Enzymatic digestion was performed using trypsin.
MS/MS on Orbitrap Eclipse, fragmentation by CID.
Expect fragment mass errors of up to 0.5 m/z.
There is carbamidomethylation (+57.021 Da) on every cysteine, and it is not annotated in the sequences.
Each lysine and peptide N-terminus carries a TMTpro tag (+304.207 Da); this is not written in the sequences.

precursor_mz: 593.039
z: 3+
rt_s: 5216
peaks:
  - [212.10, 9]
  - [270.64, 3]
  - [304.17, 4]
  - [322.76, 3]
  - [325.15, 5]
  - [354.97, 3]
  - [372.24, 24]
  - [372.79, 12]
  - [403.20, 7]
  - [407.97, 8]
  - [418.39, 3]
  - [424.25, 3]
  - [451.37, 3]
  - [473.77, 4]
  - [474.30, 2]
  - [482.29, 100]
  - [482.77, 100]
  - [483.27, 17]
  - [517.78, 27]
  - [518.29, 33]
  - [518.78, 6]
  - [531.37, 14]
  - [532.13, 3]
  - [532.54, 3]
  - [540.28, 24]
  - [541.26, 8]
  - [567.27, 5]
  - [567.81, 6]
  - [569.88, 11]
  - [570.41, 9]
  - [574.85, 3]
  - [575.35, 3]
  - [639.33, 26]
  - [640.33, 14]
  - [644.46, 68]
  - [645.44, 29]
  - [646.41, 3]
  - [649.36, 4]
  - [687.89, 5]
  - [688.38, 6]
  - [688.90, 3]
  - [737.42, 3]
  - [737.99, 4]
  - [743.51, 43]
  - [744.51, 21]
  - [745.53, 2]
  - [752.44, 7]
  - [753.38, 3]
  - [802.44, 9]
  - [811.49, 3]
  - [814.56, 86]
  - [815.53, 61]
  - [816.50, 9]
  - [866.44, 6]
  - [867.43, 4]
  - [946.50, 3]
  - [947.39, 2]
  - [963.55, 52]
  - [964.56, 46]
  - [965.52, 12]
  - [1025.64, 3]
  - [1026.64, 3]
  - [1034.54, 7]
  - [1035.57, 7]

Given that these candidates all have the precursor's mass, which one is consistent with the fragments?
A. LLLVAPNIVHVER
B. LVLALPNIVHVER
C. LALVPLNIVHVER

A, which is LLLVAPNIVHVER. Number of matched b and y ions: 21 for A, 16 for B and 13 for C.

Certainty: almost certain, 99%
Explained peaks: y8++ = 482.29; b5 = 814.56; b3 = 644.46; y8 = 963.55; b4 = 743.51; y9++ = 518.29; b3 isotope = 645.44; y5 = 639.33; b4++ = 372.24; y4 = 540.28; b4 isotope = 744.51; b2 = 531.37; y5 isotope = 640.33; b8++ = 569.88; b12++ = 802.44; y4 isotope = 541.26; y9 = 1034.54; y3 = 403.20; y6 = 752.44; y7 = 866.44; y10++ = 567.27; b10++ = 687.89; y2 = 304.17; y7 isotope = 867.43; y8-NH3 = 946.50; y4++ = 270.64; b7 = 1025.64; b1 = 418.39; y6 isotope = 753.38; b11++ = 737.42; y8-NH3 isotope = 947.39